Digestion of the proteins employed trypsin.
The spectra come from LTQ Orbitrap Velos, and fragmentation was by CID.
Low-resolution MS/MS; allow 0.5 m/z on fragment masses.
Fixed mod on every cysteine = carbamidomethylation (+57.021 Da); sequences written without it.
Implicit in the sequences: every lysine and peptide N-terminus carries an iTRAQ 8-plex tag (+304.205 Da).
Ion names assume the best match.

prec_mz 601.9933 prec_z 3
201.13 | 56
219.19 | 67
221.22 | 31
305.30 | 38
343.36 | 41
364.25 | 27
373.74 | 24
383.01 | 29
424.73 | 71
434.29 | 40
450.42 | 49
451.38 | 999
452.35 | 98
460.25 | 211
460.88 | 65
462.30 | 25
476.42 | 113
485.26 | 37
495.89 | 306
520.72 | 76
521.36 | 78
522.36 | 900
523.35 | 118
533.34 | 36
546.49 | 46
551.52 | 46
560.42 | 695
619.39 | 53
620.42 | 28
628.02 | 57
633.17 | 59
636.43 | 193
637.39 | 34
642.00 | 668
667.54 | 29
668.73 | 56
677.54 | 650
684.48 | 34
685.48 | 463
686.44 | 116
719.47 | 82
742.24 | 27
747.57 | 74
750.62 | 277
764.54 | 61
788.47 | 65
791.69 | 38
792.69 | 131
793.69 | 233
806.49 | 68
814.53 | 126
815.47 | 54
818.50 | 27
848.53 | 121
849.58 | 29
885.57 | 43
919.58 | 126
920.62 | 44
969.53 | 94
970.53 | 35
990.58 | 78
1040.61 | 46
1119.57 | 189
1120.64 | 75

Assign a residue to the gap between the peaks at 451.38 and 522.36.
The distance between the peaks is 70.98, which fits the residue mass of alanine (A), 71.04.

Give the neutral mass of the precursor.
The m/z less the proton mass (1.00728), all multiplied by 3, is 1802.958 Da.

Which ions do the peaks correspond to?
451.38 y(1), 522.36 y(2), 636.43 y(3), 764.54 y(4), 533.34 b(2), 719.47 b(4), 806.49 b(5), 969.53 b(6), 485.26 b(6)++, 1040.61 b(7), 642.00 b(9)++, 677.54 b(10)++, 619.39 y(3)-NH3, 818.50 y(5)-NH3, 788.47 b(5)-H2O, 476.42 b(6)-H2O++, 452.35 y(1) isotope, 523.35 y(2) isotope, 620.42 y(3)-NH3 isotope, 637.39 y(3) isotope, 970.53 b(6) isotope

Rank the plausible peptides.
EVADSYAQNAK
Conf.: 0.99